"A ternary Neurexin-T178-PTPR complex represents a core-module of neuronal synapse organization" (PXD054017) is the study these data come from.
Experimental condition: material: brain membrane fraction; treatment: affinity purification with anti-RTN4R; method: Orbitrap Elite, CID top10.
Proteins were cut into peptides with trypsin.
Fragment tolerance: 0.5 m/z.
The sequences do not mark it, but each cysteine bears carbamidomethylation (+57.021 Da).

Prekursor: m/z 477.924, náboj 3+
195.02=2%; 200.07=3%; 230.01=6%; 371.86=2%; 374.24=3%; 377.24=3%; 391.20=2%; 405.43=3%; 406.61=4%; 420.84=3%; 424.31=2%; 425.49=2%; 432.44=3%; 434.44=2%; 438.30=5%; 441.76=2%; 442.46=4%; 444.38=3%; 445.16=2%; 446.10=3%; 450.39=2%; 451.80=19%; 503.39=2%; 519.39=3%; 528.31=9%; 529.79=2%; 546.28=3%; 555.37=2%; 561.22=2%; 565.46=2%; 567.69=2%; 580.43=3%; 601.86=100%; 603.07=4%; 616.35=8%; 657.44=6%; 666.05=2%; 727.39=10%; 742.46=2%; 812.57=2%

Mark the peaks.
374.24 (y3 +AKR) | 503.39 (y4 +E) | 616.35 (y5 +L) | 812.57 (y7 +PV) | 528.31 (y9²⁺ +EN) | 601.86 (y10²⁺ +F) | 230.01 (b2 +TQ) | 377.24 (b3 +F) | 529.79 (b9²⁺)

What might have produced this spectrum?
  TQFENPVLEAKR - 99%

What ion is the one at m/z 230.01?
The ion observed at m/z 230.01 is b2. It represents the first 2 residues (TQ), charge 1+.

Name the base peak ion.
The peak at m/z 601.86 is the ion y10²⁺, which here means the last 10 residues (FENPVLEAKR), charge 2+.

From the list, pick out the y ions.
y3, y4, y5, y7, y9 and y10.